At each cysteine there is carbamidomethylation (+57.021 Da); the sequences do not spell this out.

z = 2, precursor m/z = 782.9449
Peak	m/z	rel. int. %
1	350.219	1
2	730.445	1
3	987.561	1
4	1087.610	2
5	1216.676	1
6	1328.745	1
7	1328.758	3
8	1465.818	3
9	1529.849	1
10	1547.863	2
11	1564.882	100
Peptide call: VHLQTQQEVK[hydroxyisobutyryl]LR, 35% / something unlisted, 65%
Precursor neutral mass: 1563.875 Da
Peak assignments: 350.22 (b3), 730.45 (y5), 1087.61 (y8), 1328.76 (y10), 1465.82 (y11), 1564.88 (prec)

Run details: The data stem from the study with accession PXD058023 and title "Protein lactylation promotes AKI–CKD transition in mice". The analysed material came from Mus musculus. Experimental condition: material: kidney. Peptides were produced with trypsin as the protease. Source instrument: timsTOF Pro. Peaks come from MaxQuant's processed lists, in which most multiply charged fragments are given as 1+.